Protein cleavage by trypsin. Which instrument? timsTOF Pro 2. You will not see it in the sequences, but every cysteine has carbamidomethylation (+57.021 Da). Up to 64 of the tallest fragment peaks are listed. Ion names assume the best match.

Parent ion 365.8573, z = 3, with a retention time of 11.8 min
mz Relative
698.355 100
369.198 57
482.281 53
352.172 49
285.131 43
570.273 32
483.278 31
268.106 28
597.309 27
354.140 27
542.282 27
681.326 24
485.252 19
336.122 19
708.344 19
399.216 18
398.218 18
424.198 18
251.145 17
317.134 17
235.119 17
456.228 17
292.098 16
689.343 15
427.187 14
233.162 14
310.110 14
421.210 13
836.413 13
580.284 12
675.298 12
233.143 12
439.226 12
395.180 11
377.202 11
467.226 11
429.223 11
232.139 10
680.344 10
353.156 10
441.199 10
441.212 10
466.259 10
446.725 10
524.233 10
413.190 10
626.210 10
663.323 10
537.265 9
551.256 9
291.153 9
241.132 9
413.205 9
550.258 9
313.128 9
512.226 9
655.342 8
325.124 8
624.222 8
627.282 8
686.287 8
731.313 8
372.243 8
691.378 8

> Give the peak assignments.
y2 (232.139) | y3 (369.198) | y4 (482.281) | y5 (597.309) | y6 (698.355) | b3 (398.218) | y3-NH3 (352.172) | y5-NH3 (580.284) | y6-H2O (680.344) | y6-NH3 (681.326) | b4-H2O²⁺ (241.132) | a2 (233.162) | internal-HTD (354.140) | internal-HTDI (467.226)

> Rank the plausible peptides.
LFHTDIHGR - 99%

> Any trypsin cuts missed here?
None present.